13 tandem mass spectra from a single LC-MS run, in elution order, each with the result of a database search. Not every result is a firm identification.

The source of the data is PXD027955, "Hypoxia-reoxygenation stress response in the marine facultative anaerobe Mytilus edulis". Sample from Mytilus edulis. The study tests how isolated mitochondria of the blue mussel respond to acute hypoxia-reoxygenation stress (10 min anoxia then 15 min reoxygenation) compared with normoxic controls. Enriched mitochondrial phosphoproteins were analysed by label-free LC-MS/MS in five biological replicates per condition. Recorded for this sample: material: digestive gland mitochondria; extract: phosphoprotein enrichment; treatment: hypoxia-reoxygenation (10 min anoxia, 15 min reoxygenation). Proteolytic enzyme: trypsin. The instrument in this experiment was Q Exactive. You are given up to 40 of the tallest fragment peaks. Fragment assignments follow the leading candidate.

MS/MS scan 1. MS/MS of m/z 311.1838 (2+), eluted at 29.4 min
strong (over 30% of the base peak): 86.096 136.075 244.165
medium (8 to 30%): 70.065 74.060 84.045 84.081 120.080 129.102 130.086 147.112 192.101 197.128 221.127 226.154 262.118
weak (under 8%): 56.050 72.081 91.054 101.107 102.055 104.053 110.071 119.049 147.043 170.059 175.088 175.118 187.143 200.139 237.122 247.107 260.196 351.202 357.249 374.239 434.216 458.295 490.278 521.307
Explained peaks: nothing assigned
Matches: no reliable match

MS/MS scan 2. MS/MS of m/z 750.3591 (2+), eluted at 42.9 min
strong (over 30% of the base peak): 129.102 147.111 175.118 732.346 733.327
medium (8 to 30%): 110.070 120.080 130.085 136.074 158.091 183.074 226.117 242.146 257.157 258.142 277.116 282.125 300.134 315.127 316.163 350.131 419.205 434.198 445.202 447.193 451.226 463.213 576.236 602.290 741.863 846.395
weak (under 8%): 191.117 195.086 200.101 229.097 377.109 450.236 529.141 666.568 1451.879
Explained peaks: nothing assigned
Matches: unidentified

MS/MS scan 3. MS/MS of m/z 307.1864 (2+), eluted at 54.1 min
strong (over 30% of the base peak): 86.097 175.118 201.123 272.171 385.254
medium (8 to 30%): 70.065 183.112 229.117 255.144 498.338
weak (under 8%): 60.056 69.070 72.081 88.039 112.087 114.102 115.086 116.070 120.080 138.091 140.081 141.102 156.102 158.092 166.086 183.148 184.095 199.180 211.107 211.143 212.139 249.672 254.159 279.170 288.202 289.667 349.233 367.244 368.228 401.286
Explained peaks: nothing assigned
Matches: unidentified

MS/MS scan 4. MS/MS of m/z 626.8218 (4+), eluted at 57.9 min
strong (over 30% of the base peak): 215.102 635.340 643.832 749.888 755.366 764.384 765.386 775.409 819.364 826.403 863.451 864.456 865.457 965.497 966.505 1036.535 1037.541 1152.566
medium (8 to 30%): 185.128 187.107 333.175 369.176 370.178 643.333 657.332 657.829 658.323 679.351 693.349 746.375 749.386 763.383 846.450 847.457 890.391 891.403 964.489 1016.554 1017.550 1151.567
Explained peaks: nothing assigned
Matches: unknown

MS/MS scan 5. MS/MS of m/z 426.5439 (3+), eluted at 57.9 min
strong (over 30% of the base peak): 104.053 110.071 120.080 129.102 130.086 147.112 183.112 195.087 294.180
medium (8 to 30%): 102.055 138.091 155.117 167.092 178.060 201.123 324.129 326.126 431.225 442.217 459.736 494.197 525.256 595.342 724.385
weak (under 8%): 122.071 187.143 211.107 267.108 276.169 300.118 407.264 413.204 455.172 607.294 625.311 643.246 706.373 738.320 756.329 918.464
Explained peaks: nothing assigned
Matches: no reliable match

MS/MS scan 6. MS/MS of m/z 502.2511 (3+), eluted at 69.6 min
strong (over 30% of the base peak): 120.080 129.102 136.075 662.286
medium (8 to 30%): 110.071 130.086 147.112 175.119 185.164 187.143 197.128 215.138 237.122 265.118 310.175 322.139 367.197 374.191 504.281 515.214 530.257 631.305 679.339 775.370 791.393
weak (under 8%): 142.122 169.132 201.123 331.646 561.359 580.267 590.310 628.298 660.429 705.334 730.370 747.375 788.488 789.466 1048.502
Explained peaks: nothing assigned
Matches: no reliable match

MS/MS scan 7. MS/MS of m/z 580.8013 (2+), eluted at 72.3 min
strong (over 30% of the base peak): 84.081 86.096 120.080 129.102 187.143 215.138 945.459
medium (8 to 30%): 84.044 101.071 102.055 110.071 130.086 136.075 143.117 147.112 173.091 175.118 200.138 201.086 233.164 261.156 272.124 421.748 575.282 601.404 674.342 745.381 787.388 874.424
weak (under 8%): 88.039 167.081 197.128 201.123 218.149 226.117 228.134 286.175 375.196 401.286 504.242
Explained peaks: nothing assigned
Matches: no reliable match

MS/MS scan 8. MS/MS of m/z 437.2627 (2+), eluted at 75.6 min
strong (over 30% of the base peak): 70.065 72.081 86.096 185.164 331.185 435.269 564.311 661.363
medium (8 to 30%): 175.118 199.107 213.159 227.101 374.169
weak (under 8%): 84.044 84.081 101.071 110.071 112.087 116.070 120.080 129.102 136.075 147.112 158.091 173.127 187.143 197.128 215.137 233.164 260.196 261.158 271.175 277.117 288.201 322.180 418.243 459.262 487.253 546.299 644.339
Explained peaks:
m/z 175.118: y1
m/z 288.201: y2
m/z 564.311: y4
m/z 661.363: y5
m/z 331.185: y5 2+
m/z 213.159: b2
m/z 158.091: y1-NH3
m/z 271.175: y2-NH3
m/z 546.299: y4-H2O
m/z 644.339: y5-NH3
m/z 322.180: y5-H2O 2+
m/z 185.164: a2
m/z 197.128: internal VP
m/z 277.117: internal FE
m/z 374.169: internal PFE
m/z 487.253: internal PFEI
m/z 70.065: Imm-P
m/z 72.081: Imm-V
m/z 84.044: Imm-E-H2O
m/z 86.096: Imm-L/I
m/z 112.087: Imm-R-NH3
m/z 120.080: Imm-F
Matches:
1. IVPFEIR, toss-up
2. IVPEFIR, long shot
The peaks leave doubt about the order of one residue pair.

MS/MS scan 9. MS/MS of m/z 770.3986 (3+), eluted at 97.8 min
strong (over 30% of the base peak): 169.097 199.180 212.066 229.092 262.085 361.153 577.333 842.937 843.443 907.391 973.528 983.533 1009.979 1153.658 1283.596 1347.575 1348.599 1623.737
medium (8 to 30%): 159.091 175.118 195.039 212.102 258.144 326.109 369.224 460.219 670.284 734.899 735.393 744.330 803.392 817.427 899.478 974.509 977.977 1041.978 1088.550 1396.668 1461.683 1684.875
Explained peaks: nothing assigned
Matches: unknown

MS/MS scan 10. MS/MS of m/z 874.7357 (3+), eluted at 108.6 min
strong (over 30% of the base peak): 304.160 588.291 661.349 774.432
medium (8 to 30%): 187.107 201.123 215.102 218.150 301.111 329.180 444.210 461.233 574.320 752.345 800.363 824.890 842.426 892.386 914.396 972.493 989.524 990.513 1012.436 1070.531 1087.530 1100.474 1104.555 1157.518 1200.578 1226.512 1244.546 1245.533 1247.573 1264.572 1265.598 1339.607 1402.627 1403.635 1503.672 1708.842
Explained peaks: nothing assigned
Matches: no reliable match

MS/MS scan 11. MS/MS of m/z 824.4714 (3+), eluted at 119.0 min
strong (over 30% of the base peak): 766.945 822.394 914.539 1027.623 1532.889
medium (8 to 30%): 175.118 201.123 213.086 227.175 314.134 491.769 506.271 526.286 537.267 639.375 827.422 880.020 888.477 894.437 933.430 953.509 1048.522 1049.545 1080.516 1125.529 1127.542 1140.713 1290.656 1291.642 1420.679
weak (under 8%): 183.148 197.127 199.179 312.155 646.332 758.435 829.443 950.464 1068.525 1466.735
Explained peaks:
m/z 175.118: y1
m/z 914.539: y8
m/z 1027.623: y9
m/z 1140.713: y10
m/z 1532.889: y14
m/z 766.945: y14 2+
m/z 880.020: y16 2+
m/z 758.435: y14-NH3 2+
m/z 199.179: internal LL-CO
m/z 201.123: internal TV
m/z 213.086: internal PD
m/z 227.175: internal LL
m/z 314.134: internal PDT
m/z 506.271: internal PGTHI
m/z 526.286: internal PDTVL
Matches:
1. VSNPDTVLLPGTHILANNITLLR, very likely
Cleavages seen: 6 of 22
Protein match: Tyrosine--tRNA ligase (MEDL_60490, A0A8S3URK9)
Position in protein: 392-414

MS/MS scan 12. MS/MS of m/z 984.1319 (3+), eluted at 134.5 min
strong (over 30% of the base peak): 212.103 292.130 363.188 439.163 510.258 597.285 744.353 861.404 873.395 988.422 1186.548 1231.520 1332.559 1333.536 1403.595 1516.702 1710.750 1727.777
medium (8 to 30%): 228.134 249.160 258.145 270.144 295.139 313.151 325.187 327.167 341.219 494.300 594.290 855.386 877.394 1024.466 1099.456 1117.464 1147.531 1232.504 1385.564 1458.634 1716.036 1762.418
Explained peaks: nothing assigned
Matches: no confident match
Some peaks fit a peptide that may have been co-isolated: GVSSLLNLYQM[+15.9949]PNIATNEDEFSFSEK, charge 3, m/z 983.80; its peaks: y3 363.188, y4 510.258, y5 597.285, y6 744.353, y7 873.395, y8 988.422, y9 1117.464, y11 1332.559, y12 1403.595, y15 1727.777

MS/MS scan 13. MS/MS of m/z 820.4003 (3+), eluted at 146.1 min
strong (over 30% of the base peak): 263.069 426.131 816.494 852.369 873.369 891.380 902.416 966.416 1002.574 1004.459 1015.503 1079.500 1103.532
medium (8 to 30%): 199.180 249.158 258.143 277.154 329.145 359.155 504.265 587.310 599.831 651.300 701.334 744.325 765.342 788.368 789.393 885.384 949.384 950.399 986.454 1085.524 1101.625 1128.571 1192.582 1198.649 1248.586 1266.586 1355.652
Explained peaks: nothing assigned
Matches: no reliable match